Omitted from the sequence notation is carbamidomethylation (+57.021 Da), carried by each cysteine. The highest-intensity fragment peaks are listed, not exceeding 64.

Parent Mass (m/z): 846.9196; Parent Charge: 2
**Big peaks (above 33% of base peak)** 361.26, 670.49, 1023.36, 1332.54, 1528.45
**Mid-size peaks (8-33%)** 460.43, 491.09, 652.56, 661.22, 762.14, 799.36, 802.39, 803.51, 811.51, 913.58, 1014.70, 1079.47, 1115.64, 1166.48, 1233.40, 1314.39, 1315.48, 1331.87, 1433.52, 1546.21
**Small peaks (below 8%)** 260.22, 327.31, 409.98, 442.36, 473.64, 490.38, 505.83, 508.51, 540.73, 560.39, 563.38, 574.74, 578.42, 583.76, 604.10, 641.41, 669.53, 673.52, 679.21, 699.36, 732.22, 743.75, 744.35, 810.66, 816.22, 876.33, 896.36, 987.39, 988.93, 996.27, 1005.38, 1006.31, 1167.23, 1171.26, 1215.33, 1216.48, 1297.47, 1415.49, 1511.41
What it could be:
  [Gln->pyro-Glu]-QTYDSTTNEPIVTIK	secure
Mods: cyclisation to pyroglutamate on the N-terminus
Order not fixed by the main ion series: Q1-D4, P10-I11, I14-K15
Assigned peaks:
* 260.22 = y2
* 361.26 = y3
* 442.36 = y4-H2O
* 460.43 = y4
* 491.09 = b4
* 560.39 = b5-H2O
* 652.56 = y6-H2O
* 661.22 = b6-H2O
* 670.49 = y6
* 679.21 = b6
* 762.14 = b7-H2O
* 799.36 = y7
* 876.33 = b8-H2O
* 896.36 = y8-NH3
* 913.58 = y8
* 1005.38 = b9-H2O
* 1006.31 = b9-NH3
* 1014.70 = y9
* 1023.36 = b9
* 1115.64 = y10
* 1216.48 = b11-NH3
* 1233.40 = b11
* 1314.39 = b12-H2O
* 1315.48 = b12-NH3
* 1332.54 = b12
* 1415.49 = b13-H2O
* 1433.52 = b13

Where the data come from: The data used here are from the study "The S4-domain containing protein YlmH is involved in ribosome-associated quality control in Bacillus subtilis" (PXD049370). The sample derives from Bacillus subtilis subsp. subtilis str. 168. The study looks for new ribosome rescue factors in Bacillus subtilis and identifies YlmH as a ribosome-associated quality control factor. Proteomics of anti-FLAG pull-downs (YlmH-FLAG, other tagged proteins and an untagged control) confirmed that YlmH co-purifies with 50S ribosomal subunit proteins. Sample details: strain: 168; material: cells; medium: LB; extract: anti-FLAG affinity pull-down, in-gel tryptic digest. Peptides were produced with trypsin as the protease. The peptides were measured on Q Exactive Plus. Fragment tolerance: 0.5 m/z.